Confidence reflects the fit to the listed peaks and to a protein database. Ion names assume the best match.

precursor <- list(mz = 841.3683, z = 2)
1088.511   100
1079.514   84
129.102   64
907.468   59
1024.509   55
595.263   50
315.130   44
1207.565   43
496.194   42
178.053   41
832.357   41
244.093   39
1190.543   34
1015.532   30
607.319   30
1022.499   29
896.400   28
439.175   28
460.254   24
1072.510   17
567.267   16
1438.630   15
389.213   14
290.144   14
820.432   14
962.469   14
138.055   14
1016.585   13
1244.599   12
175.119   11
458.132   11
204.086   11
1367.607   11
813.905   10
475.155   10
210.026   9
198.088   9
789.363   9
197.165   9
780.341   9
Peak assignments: y2 +RD 290.144 | y3 +V 389.213 | y4 +A 460.254 | y5 +F 607.319 | y8 +GGV 820.432 | y9 +S 907.468 | y10 +D 1022.499 | y11 +G 1079.514 | y12 +Q 1207.565 | y13 +C(cam) 1367.607 | y14 +A 1438.630 | b2 +QD 244.093 | b3 +A 315.130 | b4 +C(cam) 475.155 | y12-NH3 1190.543 | b4-NH3 458.132 | precursor-H2O^2+ 832.357
Best candidate: QDAC(cam)QGDSGGVFAVRD - 99%
Chemical formula: C67H104N22O27S
Theoretical neutral mass: 1680.7162 Da
Precursor mass error: +3.5 ppm
Explained intensity: 46%
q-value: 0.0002
Source protein: Complement C1r subcomponent (C1R, P00736)
Location: 647-662
Organism: Homo sapiens
Observed mass: 1680.722 Da

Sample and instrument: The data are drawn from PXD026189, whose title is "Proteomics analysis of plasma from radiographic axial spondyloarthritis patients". Sample: Homo sapiens. Sample conditions: material: depleted plasma; time: baseline; treatment: none (pre-treatment); clinical group: axial spondyloarthritis, non-responder. Digestion was done with trypsin. Spectra were acquired on Q Exactive HF.